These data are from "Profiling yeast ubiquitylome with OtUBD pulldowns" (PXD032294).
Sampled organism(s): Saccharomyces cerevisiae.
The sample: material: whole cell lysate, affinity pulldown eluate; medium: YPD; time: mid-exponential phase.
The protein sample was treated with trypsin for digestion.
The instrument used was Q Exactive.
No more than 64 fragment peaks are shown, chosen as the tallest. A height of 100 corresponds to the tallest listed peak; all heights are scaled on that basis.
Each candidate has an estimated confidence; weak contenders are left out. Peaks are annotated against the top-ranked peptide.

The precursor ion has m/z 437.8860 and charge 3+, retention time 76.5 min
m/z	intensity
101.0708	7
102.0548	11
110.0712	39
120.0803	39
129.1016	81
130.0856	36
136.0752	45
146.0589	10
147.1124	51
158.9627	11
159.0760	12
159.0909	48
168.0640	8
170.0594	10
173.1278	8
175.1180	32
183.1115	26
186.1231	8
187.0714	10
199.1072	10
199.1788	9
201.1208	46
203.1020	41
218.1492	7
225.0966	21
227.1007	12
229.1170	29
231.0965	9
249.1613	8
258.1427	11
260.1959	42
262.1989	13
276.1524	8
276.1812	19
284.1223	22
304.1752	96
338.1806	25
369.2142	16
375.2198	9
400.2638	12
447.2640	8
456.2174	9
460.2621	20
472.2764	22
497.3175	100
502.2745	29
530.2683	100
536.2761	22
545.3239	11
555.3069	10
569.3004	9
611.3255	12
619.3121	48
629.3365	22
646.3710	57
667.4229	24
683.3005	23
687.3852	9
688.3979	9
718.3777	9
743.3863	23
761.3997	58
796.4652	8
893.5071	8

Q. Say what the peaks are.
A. 147.1124: y1 | 276.1524: y2 | 536.2761: y4 | 683.3005: y5 | 456.2174: y7 2+ | 304.1752: b2 | 201.1208: b3 2+ | 530.2683: b4 | 629.3365: b5 | 129.1016: y1-H2O | 130.0856: y1-NH3 | 258.1427: y2-H2O | 472.2764: y4-CH4SO | 619.3121: y5-CH4SO | 718.3777: y6-CH4SO | 611.3255: b5-H2O | 276.1812: a2 | 502.2745: a4 | 102.0548: immonium E | 120.0803: immonium F

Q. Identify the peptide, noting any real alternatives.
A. RFPEVM(ox)M(ox)LEK
How sure: secure
Likely co-fragmented peptide: TEWPEGIPPKR, 3+, precursor 437.23. Ions: 175.1180: y1 | 231.0965: b2 | 400.2638: y3 | 497.3175: y4 | 667.4229: y6 | 796.4652: y7